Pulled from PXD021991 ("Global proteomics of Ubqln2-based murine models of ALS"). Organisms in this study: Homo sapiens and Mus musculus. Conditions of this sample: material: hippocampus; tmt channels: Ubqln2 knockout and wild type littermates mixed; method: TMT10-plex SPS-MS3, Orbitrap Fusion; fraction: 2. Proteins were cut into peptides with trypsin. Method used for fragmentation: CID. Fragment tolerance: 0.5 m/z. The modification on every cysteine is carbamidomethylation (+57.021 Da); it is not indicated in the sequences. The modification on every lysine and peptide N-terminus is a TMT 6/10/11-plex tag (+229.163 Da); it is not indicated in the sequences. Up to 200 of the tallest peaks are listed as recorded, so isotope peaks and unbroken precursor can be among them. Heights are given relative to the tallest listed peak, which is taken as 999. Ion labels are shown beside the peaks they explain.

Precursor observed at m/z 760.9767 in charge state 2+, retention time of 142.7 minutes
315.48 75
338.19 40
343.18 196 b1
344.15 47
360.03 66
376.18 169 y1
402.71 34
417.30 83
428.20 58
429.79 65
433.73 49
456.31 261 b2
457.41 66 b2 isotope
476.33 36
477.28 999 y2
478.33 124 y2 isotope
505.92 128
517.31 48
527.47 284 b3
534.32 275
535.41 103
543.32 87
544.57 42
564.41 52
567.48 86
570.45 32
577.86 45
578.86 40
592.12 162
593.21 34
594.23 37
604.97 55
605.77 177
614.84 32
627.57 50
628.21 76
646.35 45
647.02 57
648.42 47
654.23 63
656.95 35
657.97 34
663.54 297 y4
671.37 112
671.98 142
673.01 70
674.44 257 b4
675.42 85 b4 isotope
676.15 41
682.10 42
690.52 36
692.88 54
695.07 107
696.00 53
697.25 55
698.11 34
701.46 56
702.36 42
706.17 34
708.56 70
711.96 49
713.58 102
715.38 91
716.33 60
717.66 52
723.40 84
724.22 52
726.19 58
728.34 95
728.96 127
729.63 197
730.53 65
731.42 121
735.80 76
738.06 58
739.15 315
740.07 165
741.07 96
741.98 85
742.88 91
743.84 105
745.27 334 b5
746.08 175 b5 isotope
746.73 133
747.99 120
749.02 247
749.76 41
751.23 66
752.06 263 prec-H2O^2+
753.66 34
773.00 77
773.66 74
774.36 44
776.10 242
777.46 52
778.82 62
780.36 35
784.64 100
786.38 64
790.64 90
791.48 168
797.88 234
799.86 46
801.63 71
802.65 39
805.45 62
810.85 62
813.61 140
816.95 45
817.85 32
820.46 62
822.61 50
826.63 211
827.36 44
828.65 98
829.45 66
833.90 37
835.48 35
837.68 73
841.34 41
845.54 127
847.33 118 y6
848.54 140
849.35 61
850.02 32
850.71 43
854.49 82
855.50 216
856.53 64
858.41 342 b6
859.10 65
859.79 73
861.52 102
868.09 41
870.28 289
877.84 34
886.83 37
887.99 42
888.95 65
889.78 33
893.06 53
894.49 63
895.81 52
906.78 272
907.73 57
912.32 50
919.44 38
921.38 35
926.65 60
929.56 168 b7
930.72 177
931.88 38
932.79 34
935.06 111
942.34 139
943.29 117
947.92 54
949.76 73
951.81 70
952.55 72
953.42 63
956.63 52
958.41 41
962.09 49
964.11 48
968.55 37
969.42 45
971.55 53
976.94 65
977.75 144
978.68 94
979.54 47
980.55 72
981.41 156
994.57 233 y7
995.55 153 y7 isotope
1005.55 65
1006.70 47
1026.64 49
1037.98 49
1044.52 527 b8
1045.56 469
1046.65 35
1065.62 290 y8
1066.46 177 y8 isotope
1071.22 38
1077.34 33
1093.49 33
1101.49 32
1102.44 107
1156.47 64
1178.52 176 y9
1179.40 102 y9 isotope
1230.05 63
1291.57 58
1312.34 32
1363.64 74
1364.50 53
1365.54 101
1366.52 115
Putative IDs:
1. LLAFALADTK (confidence 0.99)
Mods: only the fixed ones; Mass error: +0.6 ppm; Intensity explained: 29%; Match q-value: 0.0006; Order not shown by the fragments: none